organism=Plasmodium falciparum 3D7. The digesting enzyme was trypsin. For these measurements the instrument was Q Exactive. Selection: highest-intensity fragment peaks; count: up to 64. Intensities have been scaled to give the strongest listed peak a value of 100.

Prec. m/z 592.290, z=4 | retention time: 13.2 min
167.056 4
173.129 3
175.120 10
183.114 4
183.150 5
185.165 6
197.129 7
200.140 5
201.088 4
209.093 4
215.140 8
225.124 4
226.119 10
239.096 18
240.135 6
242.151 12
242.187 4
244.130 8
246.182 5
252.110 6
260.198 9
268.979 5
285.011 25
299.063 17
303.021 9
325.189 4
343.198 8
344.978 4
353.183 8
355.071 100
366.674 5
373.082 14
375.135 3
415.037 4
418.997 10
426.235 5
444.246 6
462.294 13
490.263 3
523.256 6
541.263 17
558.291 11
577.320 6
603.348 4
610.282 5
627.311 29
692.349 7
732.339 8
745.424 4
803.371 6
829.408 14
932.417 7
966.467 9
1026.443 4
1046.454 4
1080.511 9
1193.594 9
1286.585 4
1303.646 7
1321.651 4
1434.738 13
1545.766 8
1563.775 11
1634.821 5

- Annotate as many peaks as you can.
  260.198 y2+ +IK; 462.294 y4+ +TT; 577.320 y5+ +D; 692.349 y6+ +D; 829.408 y7+ +H; 966.467 y8+ +H; 1080.511 y9+ +N; 1193.594 y10+ +I; 1321.651 y11+ +Q; 1434.738 y12+ +I; 1563.775 y13+ +E; 1634.821 y14+ +A; 244.130 b2+ +KD; 343.198 b3+ +V; 444.246 b4+ +T; 558.291 b5+ +N; 732.339 b6+ +C[Propionamide]; 366.674 b6++; 803.371 b7+ +A; 932.417 b8+ +E; 523.256 b9++ +I; 242.187 y2-H2O+; 1303.646 y11-H2O+; 1545.766 y13-H2O+; 226.119 b2-H2O+; 325.189 b3-H2O+; 426.235 b4-H2O+; 541.263 b5-NH3+; 375.135 internal C[Propionamide]AE

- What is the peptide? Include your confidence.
  KDVTNC[Propionamide]AEIQINHHDDTTIK - 90%